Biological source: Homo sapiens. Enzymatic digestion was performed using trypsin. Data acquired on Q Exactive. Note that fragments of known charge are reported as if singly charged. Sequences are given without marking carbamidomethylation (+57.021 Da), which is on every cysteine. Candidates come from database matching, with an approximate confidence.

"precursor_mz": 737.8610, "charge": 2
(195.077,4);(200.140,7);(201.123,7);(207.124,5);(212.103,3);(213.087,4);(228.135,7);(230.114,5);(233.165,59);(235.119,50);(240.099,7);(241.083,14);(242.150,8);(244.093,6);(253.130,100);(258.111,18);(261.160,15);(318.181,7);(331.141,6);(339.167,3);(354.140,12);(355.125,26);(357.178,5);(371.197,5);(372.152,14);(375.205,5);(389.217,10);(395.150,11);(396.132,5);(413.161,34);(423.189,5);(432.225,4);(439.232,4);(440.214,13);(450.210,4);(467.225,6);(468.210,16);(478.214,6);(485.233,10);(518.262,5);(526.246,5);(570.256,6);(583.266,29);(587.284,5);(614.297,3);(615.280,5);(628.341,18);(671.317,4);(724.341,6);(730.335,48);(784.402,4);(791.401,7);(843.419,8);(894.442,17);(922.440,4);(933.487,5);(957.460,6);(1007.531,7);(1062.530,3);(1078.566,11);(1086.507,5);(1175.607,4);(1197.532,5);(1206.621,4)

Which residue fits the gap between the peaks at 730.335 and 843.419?
It works out to 113.084, which fits leucine or isoleucine (L/I) (residue mass 113.084).

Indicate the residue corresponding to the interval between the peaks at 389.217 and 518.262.
With a residue mass of 129.043, glutamate (E) matches the gap of 129.045.

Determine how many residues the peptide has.
Residue count: 12.

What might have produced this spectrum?
FIQENIFGICPH - 99%

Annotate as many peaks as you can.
[(253.130, "y(2)+"), (413.161, "y(3)+"), (526.246, "y(4)+"), (583.266, "y(5)+"), (730.335, "y(6)+"), (843.419, "y(7)+"), (957.460, "y(8)+"), (1086.507, "y(9)+"), (261.160, "b(2)+"), (389.217, "b(3)+"), (518.262, "b(4)+"), (235.119, "y(2)-H2O+"), (395.150, "y(3)-H2O+"), (1197.532, "y(10)-NH3+"), (614.297, "b(5)-H2O+"), (615.280, "b(5)-NH3+"), (233.165, "a(2)+"), (200.140, "int. NI-CO"), (228.135, "int. NI"), (230.114, "int. QE-CO"), (240.099, "int. QE-H2O"), (242.150, "int. IQ"), (244.093, "int. EN"), (258.111, "int. QE"), (318.181, "int. IFG"), (339.167, "int. ENI-H2O"), (354.140, "int. QEN-H2O"), (357.178, "int. ENI"), (372.152, "int. QEN"), (375.205, "int. NIF"), (432.225, "int. NIFG"), (478.214, "int. FGIC"), (485.233, "int. IQEN")]

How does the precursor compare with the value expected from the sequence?
Theory gives m/z 737.8610; the error is then 0.0 ppm.

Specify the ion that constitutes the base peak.
m/z 253.130 is due to y(2)+, that is, the last 2 residues (PH), charge 1+.

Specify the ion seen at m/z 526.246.
Peak at m/z 526.246, assigned y(4)+: the last 4 residues (ICPH), charge 1+.

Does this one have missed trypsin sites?
No missed cleavages.